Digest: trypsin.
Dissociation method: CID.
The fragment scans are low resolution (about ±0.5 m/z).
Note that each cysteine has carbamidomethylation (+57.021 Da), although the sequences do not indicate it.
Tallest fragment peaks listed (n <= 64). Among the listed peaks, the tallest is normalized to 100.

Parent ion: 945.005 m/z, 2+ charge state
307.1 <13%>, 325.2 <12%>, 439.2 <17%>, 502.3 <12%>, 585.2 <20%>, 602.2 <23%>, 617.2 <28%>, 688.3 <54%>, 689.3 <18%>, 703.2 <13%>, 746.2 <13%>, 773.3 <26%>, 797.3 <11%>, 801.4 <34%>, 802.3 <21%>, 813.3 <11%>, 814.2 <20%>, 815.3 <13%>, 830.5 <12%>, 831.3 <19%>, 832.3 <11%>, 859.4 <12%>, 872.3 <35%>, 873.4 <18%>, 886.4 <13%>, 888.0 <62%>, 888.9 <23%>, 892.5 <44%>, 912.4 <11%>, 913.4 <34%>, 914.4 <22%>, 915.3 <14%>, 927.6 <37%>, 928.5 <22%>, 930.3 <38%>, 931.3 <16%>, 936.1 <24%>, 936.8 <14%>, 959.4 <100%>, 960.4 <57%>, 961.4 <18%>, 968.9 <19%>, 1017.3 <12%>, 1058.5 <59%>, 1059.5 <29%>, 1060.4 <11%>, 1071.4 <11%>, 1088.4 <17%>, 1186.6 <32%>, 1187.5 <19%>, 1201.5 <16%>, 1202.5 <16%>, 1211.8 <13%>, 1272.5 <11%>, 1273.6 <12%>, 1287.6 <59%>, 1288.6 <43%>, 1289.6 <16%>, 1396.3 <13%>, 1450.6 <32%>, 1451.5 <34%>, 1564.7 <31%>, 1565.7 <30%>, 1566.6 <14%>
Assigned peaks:
  307.1 b3-H2O
  325.2 b3
  439.2 b4
  502.3 y4
  585.2 b5-NH3
  602.2 b5
  617.2 y5
  688.3 y6
  689.3 y6 M+1
  703.2 b6
  801.4 y7
  802.3 y7 M+1
  813.3 b7-H2O
  814.2 b7-NH3
  815.3 b7-NH3 M+1
  830.5 y15-H2O^2
  831.3 b7
  832.3 b7 M+1
  872.3 y8
  873.4 y8 M+1
  888.0 y16^2
  912.4 b8-H2O
  930.3 b8
  931.3 b8 M+1
  936.1 precursor-H2O^2
  959.4 y9
  960.4 y9 M+1
  1017.3 b9
  1058.5 y10
  1059.5 y10 M+1
  1071.4 b10-NH3
  1088.4 b10
  1186.6 y11
  1187.5 y11 M+1
  1201.5 b11
  1202.5 b11 M+1
  1272.5 b12
  1287.6 y12
  1288.6 y12 M+1
  1450.6 y13
  1451.5 y13 M+1
  1564.7 y14
  1565.7 y14 M+1
Call: NPLNYTQVSALADEILK, 0.99
Elemental formula: C84H137N21O28; Theoretical neutral mass: 1887.9942 Da; Share of listed intensity explained: 74%